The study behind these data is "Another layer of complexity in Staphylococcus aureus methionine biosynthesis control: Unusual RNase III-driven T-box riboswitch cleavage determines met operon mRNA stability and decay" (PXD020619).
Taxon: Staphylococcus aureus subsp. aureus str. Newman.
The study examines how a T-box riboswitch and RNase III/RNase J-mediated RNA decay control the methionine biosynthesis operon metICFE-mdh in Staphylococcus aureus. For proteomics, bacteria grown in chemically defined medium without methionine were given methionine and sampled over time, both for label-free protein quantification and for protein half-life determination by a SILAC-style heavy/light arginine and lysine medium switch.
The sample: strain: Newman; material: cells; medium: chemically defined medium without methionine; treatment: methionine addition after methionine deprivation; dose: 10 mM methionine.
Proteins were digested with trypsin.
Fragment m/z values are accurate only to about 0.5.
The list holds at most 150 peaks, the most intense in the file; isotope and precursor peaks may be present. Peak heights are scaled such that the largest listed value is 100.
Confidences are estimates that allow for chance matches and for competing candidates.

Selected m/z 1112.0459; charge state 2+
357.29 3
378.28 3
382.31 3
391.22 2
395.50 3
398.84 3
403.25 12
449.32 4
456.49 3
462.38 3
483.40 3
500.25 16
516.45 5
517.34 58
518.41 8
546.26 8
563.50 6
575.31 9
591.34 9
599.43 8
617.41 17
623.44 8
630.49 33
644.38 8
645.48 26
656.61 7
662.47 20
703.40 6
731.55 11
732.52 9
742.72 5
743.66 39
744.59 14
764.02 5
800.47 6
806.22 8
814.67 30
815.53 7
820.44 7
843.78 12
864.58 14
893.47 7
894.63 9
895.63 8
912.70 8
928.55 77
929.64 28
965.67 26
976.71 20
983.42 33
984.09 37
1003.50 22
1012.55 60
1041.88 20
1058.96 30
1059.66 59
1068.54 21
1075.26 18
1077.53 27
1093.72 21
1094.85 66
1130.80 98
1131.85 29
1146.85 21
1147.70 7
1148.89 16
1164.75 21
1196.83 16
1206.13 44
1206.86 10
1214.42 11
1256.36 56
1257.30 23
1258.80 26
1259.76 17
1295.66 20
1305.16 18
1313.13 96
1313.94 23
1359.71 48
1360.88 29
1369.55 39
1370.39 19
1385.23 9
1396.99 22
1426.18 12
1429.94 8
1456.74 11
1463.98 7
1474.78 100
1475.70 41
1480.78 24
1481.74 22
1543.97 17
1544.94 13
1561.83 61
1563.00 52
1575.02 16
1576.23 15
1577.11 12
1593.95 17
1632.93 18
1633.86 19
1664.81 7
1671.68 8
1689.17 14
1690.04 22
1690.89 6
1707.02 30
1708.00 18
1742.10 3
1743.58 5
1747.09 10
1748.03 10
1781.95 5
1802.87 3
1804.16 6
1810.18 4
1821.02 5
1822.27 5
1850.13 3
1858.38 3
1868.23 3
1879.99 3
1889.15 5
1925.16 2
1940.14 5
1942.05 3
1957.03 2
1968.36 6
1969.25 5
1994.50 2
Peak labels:
m/z 403.25: y3
m/z 449.32: a4
m/z 500.25: y4-NH3
m/z 517.34: y4
m/z 518.41: y4 13C
m/z 563.50: a5
m/z 591.34: b5
m/z 630.49: y5
m/z 644.38: b6-H2O
m/z 645.48: b6-NH3
m/z 662.47: b6
m/z 731.55: b7-H2O
m/z 743.66: y6
m/z 744.59: y6 13C
m/z 814.67: y7
m/z 815.53: y7 13C
m/z 864.58: b8
m/z 928.55: y8
m/z 929.64: y8 13C
m/z 965.67: b9
m/z 1059.66: y9
m/z 1093.72: b10
m/z 1130.80: y10
m/z 1131.85: y10 13C
m/z 1164.75: b11
m/z 1258.80: y11
m/z 1259.76: y11 13C
m/z 1295.66: b12
m/z 1359.71: y12
m/z 1360.88: y12 13C
m/z 1456.74: y13-H2O
m/z 1474.78: y13
m/z 1475.70: y13 13C
m/z 1480.78: b14
m/z 1481.74: b14 13C
m/z 1561.83: y14
m/z 1563.00: y14 13C
m/z 1593.95: b15
m/z 1632.93: y15
m/z 1633.86: y15 13C
m/z 1707.02: b16
m/z 1708.00: b16 13C
m/z 1747.09: y16
m/z 1748.03: y16 13C
m/z 1802.87: b17-H2O
m/z 1821.02: b17
Candidate sequences: {"VTFENASDTQAMNALINFTK(+8.01)": "99%"}
PTMs: a heavy SILAC label on K20
Precursor mass error: +0.2 ppm
Share of listed intensity explained: 51%
Bond coverage: 14 of 19
Source protein: Tryptophan synthase beta chain (trpB, A6QGS4)
Residues: 328-347
Protein's organism: Staphylococcus aureus
Observed mass: 2222.077 Da